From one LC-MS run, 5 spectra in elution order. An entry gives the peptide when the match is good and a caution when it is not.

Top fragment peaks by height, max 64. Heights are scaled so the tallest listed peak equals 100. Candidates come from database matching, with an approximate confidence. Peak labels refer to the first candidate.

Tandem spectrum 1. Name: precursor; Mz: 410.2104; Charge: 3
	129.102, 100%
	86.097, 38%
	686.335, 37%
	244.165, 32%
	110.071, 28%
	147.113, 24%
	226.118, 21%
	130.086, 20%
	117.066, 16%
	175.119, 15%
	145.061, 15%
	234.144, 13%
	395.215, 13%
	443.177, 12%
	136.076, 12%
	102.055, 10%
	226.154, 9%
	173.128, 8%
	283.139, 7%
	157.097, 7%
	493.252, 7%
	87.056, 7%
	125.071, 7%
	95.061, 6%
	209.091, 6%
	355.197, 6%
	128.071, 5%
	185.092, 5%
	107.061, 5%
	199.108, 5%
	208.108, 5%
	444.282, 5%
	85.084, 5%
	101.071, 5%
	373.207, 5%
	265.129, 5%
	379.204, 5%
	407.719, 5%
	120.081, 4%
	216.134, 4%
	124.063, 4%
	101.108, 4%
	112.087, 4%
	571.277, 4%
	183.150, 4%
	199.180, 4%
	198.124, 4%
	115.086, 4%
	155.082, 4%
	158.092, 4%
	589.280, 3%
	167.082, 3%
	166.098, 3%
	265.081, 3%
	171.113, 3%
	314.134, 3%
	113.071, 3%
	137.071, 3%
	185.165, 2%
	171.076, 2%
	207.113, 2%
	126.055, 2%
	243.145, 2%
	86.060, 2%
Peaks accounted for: 129.102: y1-H2O, 686.335: y6, 244.165: y2, 147.113: y1, 226.118: b3-H2O, 130.086: y1-NH3, 117.066: a2, 145.061: b2, 443.177: internal PSEE, 102.055: imm E, 226.154: y2-H2O, 283.139: b4-H2O, 493.252: y9^2, 87.056: imm N, 355.197: y3-H2O, 373.207: y3, 407.719: y7^2, 216.134: a3, 101.108: imm K, 571.277: y5-H2O, 589.280: y5, 314.134: internal PSE
Suggested sequence: SGVGNKPSEEPK
Certainty: confident
Close rivals: none in contention
Precursor error: -0.1 ppm | Share of listed intensity explained: 57%

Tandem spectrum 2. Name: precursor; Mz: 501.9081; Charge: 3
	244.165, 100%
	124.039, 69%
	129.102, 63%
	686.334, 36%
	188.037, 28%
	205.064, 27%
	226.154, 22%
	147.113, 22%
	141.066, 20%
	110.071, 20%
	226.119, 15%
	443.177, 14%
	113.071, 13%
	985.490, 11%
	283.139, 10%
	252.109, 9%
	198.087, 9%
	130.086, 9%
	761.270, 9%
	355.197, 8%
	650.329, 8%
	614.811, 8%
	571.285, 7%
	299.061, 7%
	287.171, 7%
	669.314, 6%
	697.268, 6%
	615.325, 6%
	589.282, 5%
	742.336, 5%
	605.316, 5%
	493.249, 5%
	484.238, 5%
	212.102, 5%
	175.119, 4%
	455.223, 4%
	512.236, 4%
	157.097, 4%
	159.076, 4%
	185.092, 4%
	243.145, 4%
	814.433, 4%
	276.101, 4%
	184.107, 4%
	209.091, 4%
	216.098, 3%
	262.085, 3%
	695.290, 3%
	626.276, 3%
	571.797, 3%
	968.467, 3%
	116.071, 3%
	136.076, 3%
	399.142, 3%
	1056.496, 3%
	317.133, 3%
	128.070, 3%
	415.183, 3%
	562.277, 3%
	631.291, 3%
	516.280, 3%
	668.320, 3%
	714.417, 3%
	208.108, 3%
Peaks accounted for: 244.165: y2, 129.102: y1-H2O, 686.334: y6, 205.064: b2, 226.154: y2-H2O, 147.113: y1, 141.066: b2-CH4SO, 443.177: internal PSEE, 985.490: y9, 198.087: internal ASG-H2O, 130.086: y1-NH3, 355.197: y3-H2O, 650.329: y13^2, 614.811: y12^2, 669.314: y6-NH3, 589.282: y5, 493.249: y9^2, 484.238: y4-H2O, 212.102: b3-CH4SO, 455.223: b6-CH4SO, 814.433: y7, 276.101: b3, 216.098: internal ASG, 968.467: y9-NH3, 668.320: y6-H2O
Suggested sequence: GM[+15.9949]ASGVGNKPSEEPK
Certainty: confident
Close rivals: none in contention
Precursor error: -0.7 ppm | Share of listed intensity explained: 58%

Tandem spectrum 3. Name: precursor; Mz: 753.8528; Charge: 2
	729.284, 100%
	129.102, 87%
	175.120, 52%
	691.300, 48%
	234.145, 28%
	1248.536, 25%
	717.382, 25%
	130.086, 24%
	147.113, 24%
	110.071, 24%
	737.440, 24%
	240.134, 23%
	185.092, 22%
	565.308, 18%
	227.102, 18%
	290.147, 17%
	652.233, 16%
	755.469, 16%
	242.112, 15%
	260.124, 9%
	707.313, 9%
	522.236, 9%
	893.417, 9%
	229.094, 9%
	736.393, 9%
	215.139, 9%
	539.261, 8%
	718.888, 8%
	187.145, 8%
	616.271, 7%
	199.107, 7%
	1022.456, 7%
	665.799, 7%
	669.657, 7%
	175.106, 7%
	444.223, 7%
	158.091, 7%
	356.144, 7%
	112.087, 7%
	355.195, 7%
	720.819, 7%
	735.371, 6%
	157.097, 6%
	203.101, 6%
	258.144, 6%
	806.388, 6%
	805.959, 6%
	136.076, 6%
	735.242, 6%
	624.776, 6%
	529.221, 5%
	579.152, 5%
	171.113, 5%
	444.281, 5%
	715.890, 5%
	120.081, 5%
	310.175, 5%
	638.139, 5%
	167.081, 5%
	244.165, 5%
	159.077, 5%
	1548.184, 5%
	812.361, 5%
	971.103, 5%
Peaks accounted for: 129.102: y1-H2O, 234.145: y2, 1248.536: y11, 130.086: y1-NH3, 147.113: y1, 240.134: b2-H2O, 707.313: y6, 893.417: y8, 616.271: y11-NH3^2, 1022.456: y9, 356.144: internal EPE, 355.195: b3, 258.144: b2, 806.388: y7, 624.776: y11^2
Suggested sequence: KEPEESVEENTSK as its M+1 isotope
Certainty: confident
Close rivals: none in contention
Share of listed intensity explained: 31%

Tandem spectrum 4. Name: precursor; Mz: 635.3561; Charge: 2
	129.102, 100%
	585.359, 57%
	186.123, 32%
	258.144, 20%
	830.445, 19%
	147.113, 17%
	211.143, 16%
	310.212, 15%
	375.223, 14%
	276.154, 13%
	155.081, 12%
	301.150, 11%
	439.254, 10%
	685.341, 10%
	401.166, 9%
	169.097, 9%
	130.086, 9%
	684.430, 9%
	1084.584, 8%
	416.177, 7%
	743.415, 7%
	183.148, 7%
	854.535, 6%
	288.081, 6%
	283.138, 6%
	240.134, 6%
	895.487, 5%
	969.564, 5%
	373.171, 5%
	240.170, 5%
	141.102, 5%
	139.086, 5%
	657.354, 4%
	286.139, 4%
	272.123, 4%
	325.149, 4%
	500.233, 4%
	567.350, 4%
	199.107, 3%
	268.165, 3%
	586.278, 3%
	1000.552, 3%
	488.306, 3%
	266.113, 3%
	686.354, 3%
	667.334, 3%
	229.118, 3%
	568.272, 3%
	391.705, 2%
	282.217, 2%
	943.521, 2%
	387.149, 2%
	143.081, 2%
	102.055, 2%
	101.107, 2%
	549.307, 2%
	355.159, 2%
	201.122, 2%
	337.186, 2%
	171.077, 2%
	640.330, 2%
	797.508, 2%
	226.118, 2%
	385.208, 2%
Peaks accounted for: 129.102: y1-H2O, 585.359: y5, 186.123: b2, 258.144: y2-H2O, 147.113: y1, 211.143: internal PL, 310.212: internal LVP, 375.223: y3, 276.154: y2, 301.150: b3, 439.254: internal PLVE, 401.166: internal DN[+0.9840]GL, 169.097: b2-NH3, 130.086: y1-NH3, 684.430: y6, 1084.584: y10, 416.177: b4, 183.148: internal PL-CO, 854.535: y8, 288.081: internal DN[+0.9840]G, 283.138: b3-H2O, 895.487: b9, 969.564: y9, 286.139: internal N[+0.9840]GL, 567.350: y5-H2O, 586.278: b6, 488.306: y4, 667.334: b7-H2O, 229.118: internal VE, 568.272: b6-H2O, 391.705: b8^2, 102.055: imm E, 101.107: imm K, 201.122: internal VE-CO, 797.508: y7, 385.208: internal N[+0.9840]GLV
Suggested sequence: GKDN[+0.9840]GLVPLVEK
Certainty: confident
Close rivals: none in contention
Precursor error: +0.0 ppm | Share of listed intensity explained: 77%

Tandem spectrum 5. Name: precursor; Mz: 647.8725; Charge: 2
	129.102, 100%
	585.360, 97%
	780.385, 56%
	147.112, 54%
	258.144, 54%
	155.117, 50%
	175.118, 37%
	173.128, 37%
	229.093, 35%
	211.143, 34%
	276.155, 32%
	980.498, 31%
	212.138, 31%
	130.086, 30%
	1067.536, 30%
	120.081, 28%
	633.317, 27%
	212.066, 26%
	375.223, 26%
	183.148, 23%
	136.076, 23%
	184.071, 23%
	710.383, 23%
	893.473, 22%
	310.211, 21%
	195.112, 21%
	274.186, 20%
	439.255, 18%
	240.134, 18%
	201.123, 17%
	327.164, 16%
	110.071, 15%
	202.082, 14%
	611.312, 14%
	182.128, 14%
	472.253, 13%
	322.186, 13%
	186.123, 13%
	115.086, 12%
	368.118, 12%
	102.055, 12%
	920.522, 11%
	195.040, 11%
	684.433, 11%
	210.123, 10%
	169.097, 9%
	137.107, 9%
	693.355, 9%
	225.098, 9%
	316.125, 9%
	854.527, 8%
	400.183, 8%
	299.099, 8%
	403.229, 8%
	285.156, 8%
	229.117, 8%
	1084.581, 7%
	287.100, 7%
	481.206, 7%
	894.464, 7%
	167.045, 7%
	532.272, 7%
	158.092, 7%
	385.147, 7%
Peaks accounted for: 129.102: y1-H2O, 585.360: y5, 147.112: y1, 258.144: y2-H2O, 276.155: y2, 212.138: b2, 130.086: y1-NH3, 375.223: y3, 710.383: b7, 310.211: internal LVP, 195.112: b2-NH3, 439.255: internal PLVE, 327.164: b3, 611.312: b6, 102.055: imm E, 920.522: b9, 684.433: y6, 693.355: b7-NH3, 854.527: y8, 400.183: internal DNGL, 285.156: internal NGL, 287.100: internal DNG, 481.206: b5-NH3
Suggested sequence: [+26.0157]-GKDNGLVPLVEK
Certainty: leaning
Close rivals: none in contention

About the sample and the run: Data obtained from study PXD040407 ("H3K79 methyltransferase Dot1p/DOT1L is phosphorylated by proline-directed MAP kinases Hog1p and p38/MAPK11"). Species of origin: Saccharomyces cerevisiae. Recorded for this sample: material: purified Dot1p protein (gel band). Proteolysis was carried out with trypsin. Spectra from Q Exactive HF.